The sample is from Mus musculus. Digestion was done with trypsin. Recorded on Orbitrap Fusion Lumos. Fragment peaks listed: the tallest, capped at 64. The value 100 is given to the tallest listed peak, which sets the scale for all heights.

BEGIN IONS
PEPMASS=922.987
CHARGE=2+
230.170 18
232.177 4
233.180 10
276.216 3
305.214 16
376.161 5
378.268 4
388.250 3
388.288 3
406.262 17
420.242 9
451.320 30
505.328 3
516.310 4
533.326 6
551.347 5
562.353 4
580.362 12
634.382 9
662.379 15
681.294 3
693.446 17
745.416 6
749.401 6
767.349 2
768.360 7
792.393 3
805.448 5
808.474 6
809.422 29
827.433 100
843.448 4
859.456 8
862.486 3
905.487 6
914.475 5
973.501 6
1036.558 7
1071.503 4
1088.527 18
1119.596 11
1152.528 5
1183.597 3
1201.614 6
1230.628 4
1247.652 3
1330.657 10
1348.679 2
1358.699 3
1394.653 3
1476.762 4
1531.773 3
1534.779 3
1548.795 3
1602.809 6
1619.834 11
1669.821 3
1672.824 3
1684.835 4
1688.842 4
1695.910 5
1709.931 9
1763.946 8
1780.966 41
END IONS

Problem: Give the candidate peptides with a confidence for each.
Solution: [TMTpro]-TQQM[Oxidation]NNDLEK[TMTpro]
How sure: 0.99

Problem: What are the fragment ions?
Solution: 305.214 is cleaved tag, 378.268 is a1, 406.262 is b1, 451.320 is y1, 516.310 is b2-18, 562.353 is y2-18, 580.362 is y2, 634.382 is a3, 662.379 is b3, 693.446 is y3, 745.416 is b4-64, 792.393 is b4-17, 808.474 is y4, 809.422 is b4, 859.456 is b5-64, 905.487 is y5-17, 914.475 is p-17^2, 973.501 is b6-64, 1036.558 is y6, 1088.527 is b7-64, 1119.596 is y7-64, 1152.528 is b7, 1183.597 is y7, 1201.614 is b8-64, 1247.652 is y8-64, 1330.657 is b9-64, 1394.653 is b9

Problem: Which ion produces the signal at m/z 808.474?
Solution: m/z 808.474, ion y4, the last 4 residues (DLEK), charge 1+.

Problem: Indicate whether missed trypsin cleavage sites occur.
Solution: No missed sites.

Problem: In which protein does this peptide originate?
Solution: Girdin (Ccdc88a, Q5SNZ0), residues 918 to 927.

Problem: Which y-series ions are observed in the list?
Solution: y1, y2, y3, y4, y6 and y7.